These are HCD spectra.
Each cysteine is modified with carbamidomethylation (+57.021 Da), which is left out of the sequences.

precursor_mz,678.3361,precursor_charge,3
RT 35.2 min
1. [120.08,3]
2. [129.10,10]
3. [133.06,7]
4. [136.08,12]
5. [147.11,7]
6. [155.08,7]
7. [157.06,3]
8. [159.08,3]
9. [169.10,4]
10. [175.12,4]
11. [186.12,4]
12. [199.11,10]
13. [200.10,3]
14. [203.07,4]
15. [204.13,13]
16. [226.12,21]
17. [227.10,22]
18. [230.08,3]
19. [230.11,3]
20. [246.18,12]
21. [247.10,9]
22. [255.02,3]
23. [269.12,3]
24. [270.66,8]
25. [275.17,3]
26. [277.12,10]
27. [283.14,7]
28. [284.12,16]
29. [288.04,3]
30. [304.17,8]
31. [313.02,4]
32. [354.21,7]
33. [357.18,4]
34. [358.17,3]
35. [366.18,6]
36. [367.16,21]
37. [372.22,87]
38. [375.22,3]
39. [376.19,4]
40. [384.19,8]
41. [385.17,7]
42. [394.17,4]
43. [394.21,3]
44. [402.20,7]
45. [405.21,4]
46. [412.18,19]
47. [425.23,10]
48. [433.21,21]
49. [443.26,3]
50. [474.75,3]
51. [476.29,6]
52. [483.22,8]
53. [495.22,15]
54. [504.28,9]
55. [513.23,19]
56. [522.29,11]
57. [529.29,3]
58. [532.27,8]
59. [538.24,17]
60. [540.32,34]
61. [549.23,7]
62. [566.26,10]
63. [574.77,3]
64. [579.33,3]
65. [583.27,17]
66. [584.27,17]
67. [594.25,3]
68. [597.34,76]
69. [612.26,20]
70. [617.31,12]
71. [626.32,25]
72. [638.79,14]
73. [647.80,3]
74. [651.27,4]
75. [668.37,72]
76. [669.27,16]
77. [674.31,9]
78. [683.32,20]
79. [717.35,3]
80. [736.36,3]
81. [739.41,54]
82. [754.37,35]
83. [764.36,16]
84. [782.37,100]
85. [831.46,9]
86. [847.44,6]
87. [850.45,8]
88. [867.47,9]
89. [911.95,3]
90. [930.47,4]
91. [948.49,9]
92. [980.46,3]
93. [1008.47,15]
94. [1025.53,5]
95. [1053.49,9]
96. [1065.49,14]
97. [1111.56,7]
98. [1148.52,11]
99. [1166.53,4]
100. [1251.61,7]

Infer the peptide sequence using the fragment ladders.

Neutral mass 2031.986 Da (precursor m/z 678.3361, 3+).

The y ions, taken from the C-terminus, build up from water plus a proton (19.018):
y1 147.11: +128.09 = K
y2 204.13: +57.02 = G
y3 275.17: +71.04 = A
y4 372.22: +97.05 = P
y5 443.26: +71.04 = A
y6 540.32: +97.06 = P
y7 597.34: +57.02 = G
y8 668.37: +71.03 = A
y9 739.41: +71.04 = A
y10 867.47: +128.06 = Q
y12 1025.53: +158.06 = a gap, perhaps A + S, or G + T
Gap from the last y ion to MH+: 1007.46 = residues left unassigned

b series, N-terminal end first, starting from the mass of a proton (1.007):
b2 155.08: +154.07 = a gap, perhaps G + P
b3 226.12: +71.04 = A
b4 283.14: +57.02 = G
b5 412.18: +129.04 = E
b6 483.22: +71.04 = A
b7 612.26: +129.04 = E
b9 782.37: +170.11 = a gap, perhaps A + V, or G + L/I
b11 1008.47: +226.10 = a gap, perhaps E + P
b12 1065.49: +57.02 = G
b13 1166.53: +101.04 = T

Putting the steps together: [154.07]AGEAE[170.11][226.10]GTQAAGPAPAGK. This is not a full sequence.

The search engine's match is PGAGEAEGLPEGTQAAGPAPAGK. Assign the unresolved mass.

154.07: PG, 154.074 by calculation
170.11: GL, 170.106 by calculation
226.10: PE, 226.095 by calculation
Calculated mass 2031.986 Da; observed 2031.986 Da.

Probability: 99%
Explained peaks: y1-H2O (129.10) | y1 (147.11) | b2 (155.08) | internal GT (159.08) | internal PA (169.10) | y2-H2O (186.12) | internal PE-CO (199.11) | internal QA (200.10) | y2 (204.13) | b3 (226.12) | internal PE (227.10) | internal TQ (230.11) | y6(2+) (270.66) | y3 (275.17) | b4 (283.14) | internal PEG (284.12) | y4-H2O (354.21) | internal GTQA (358.17) | y4 (372.22) | a5 (384.19) | internal PEGT (385.17) | b5-H2O (394.17) | b5 (412.18) | y5 (443.26) | b6 (483.22) | internal PEGTQ (513.23) | y6 (540.32) | a7 (584.27) | b7-H2O (594.25) | y7 (597.34) | b7 (612.26) | y14-H2O(2+) (617.31) | y14(2+) (626.32) | b8-H2O (651.27) | y8 (668.37) | y9 (739.41) | a9 (754.37) | b9-H2O (764.36) | b9 (782.37) | y10-NH3 (850.45) | y10 (867.47) | a11 (980.46) | b11 (1008.47) | y12 (1025.53) | b12 (1065.49) | b13-H2O (1148.52) | b13 (1166.53)